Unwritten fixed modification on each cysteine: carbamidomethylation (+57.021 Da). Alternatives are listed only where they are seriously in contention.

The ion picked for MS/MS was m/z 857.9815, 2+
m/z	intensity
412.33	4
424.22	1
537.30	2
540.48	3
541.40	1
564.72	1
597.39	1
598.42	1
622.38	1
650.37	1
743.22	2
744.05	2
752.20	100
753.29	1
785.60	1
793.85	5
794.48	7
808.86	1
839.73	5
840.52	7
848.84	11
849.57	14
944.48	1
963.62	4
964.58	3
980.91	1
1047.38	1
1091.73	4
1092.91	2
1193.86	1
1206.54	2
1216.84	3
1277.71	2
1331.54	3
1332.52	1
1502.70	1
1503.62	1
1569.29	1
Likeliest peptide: VIPGAADKPMIVVNYK (very likely, 90%) / VIAGPGEKPMIVVNYK (long shot, 5%)
Modified residues: none
Molecular formula: C79H131N19O21S
Calculated mass: 1713.9488 Da
Share of listed intensity explained: 60%
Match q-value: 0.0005
Measured neutral mass: 1713.948 Da
Fragment assignments under the best match: 424.22 = y3; 622.38 = y5; 752.20 = y14²⁺ or b8; 848.84 = precursor-H2O²⁺; 1091.73 = y9; 1092.91 = y9 iso1; 1331.54 = y12-NH3; 1332.52 = y12-NH3 iso1

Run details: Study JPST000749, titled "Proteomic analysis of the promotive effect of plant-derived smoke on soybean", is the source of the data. Conditions of this sample: organism: Glycine max (soybean). Proteolysis was carried out with trypsin. The spectra were recorded on LTQ Orbitrap. Fragment tolerance: 0.5 m/z.